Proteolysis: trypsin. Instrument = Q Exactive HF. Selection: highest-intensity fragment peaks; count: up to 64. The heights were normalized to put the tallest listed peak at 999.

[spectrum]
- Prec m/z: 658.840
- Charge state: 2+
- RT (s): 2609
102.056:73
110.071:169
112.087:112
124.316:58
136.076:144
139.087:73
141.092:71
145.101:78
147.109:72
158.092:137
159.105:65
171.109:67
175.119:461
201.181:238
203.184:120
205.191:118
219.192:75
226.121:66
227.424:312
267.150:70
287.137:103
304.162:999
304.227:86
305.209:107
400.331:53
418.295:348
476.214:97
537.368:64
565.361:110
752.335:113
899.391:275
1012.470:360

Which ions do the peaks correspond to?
{"y(1)+ +R": 175.12, "y(2)+ +E": 304.16, "y(4)+ +GD": 476.21, "y(6)+ +FE": 752.34, "y(7)+ +F": 899.39, "b(1)+ +[+304.2054]-L": 418.30, "b(2)+ +F": 565.36, "y(1)-NH3+": 158.09, "y(2)-NH3+": 287.14, "a(2)+": 537.37, "Imm-E": 102.06, "Imm-R-NH3": 112.09}

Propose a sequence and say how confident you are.
[+304.2054]-LFFEGDER
Confidence in the match: 95%